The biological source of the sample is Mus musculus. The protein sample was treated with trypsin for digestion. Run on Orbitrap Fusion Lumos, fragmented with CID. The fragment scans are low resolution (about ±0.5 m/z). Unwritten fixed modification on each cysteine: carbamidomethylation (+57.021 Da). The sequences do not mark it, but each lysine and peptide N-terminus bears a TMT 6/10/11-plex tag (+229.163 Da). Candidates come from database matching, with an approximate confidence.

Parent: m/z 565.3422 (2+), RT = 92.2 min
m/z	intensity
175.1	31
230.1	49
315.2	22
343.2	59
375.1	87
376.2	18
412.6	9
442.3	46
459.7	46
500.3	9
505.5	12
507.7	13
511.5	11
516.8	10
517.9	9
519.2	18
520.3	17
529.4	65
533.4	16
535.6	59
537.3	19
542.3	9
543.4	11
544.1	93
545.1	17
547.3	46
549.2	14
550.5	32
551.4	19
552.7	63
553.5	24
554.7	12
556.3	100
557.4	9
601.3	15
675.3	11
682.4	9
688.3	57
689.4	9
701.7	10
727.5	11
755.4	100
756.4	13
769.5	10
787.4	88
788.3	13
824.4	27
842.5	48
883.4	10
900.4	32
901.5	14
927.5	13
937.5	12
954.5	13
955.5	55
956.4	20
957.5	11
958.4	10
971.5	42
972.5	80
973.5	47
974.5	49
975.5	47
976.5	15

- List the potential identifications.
  LVSPESIR
How sure: 0.98
Other contenders: none in contention

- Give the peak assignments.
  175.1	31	y1
230.1	49	unknown
315.2	22	a1
343.2	59	b1
375.1	87	y3
376.2	18	y3 13C
412.6	9	unknown
442.3	46	b2
459.7	46	unknown
500.3	9	unknown
505.5	12	unknown
507.7	13	unknown
511.5	11	unknown
516.8	10	unknown
517.9	9	unknown
519.2	18	unknown
520.3	17	unknown
529.4	65	b3
533.4	16	unknown
535.6	59	unknown
537.3	19	unknown
542.3	9	unknown
543.4	11	unknown
544.1	93	unknown
545.1	17	unknown
547.3	46	unknown
549.2	14	unknown
550.5	32	unknown
551.4	19	unknown
552.7	63	unknown
553.5	24	unknown
554.7	12	unknown
556.3	100	precursor-18^2
557.4	9	unknown
601.3	15	y5
675.3	11	unknown
682.4	9	unknown
688.3	57	y6
689.4	9	y6 13C
701.7	10	unknown
727.5	11	a5
755.4	100	b5
756.4	13	b5 13C
769.5	10	unknown
787.4	88	y7
788.3	13	y7 13C
824.4	27	b6-18
842.5	48	b6
883.4	10	unknown
900.4	32	unknown
901.5	14	unknown
927.5	13	a7
937.5	12	b7-18
954.5	13	unknown
955.5	55	b7
956.4	20	b7 13C
957.5	11	unknown
958.4	10	unknown
971.5	42	unknown
972.5	80	unknown
973.5	47	unknown
974.5	49	unknown
975.5	47	unknown
976.5	15	unknown

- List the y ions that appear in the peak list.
  y1, y3, y5, y6 and y7.